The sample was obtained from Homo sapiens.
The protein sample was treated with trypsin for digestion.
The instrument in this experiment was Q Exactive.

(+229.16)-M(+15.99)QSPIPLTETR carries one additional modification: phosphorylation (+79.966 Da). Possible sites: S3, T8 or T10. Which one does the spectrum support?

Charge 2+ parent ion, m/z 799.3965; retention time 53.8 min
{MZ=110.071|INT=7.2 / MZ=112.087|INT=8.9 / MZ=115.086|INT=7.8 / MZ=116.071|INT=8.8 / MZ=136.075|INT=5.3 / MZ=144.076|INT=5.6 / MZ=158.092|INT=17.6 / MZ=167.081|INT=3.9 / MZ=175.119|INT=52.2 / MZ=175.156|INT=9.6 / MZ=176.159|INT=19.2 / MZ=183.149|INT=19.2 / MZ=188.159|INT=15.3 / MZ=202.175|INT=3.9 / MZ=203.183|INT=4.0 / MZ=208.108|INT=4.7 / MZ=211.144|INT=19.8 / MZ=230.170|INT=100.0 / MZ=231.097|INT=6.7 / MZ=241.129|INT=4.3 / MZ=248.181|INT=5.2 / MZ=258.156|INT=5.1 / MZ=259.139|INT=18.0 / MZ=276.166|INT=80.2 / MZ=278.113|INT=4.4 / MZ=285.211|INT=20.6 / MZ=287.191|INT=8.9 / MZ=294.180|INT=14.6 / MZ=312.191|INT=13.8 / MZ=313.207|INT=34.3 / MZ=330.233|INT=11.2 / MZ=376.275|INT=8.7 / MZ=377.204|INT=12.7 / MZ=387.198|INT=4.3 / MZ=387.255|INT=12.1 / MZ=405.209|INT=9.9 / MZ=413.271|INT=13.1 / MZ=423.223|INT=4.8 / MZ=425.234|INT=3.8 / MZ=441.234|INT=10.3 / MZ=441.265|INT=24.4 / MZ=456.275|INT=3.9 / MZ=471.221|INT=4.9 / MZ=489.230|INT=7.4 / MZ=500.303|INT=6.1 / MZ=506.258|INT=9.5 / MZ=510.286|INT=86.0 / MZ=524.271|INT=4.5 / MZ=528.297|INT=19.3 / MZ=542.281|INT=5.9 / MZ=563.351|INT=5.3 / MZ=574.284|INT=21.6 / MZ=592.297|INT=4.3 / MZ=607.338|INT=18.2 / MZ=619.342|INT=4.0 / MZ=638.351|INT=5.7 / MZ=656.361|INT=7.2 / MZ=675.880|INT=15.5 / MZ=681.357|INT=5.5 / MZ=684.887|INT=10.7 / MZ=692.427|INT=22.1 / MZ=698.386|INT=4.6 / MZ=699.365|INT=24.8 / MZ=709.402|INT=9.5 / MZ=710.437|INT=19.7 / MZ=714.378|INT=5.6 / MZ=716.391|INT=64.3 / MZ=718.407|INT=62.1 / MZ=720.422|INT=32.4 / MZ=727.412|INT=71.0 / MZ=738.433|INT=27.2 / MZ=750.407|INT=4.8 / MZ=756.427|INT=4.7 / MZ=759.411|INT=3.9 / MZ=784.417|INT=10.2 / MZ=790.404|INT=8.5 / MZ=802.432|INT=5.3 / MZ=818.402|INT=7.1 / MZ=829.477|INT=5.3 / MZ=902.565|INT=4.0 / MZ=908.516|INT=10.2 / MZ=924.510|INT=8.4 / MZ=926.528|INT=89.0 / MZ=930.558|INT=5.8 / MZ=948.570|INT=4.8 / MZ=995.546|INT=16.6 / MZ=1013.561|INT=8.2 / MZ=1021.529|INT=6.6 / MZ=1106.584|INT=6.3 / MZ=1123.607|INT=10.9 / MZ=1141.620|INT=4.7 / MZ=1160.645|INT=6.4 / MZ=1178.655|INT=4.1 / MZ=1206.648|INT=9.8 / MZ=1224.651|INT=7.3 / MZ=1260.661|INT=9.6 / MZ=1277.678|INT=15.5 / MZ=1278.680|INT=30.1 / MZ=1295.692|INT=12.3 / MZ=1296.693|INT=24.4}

Compatible with y4+ at 506.258, y6+ at 716.391 and y8+ at 926.528: S3. Not compatible: T8. Ion evidence (y2+ at 276.166, y6+ at 716.391 and y8+ at 926.528) fits S3, not T10. site: S3 | peptide: (+229.16)-M(+15.99)QS(+79.97)PIPLTETR.

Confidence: 99%
Peak identities: 112.087 R-NH3 immonium, 158.092 y1-NH3+, 175.119 y1+, 230.170 whole tag, 258.156 y2-H2O+, 259.139 y2-NH3+, 276.166 y2+, 294.180 PLT-H2O internal, 312.191 PLT internal, 377.204 b1+, 387.198 y3-H2O+, 405.209 y3+, 441.234 PLTE internal, 441.265 b2-CH4SO+, 489.230 y4-NH3+, 506.258 y4+, 542.281 PLTET internal, 574.284 b3-H3PO4+, 619.342 y5+, 698.386 y6-H2O+, 699.365 y6-NH3+, 716.391 y6+, 750.407 prec-H3PO4++, 784.417 b5-H3PO4+, 818.402 b5-CH4SO+, 829.477 y7+, 908.516 y8-H2O+, 926.528 y8+, 995.546 y9-H3PO4+, 1123.607 y10-H3PO4+, 1224.651 b9-H3PO4+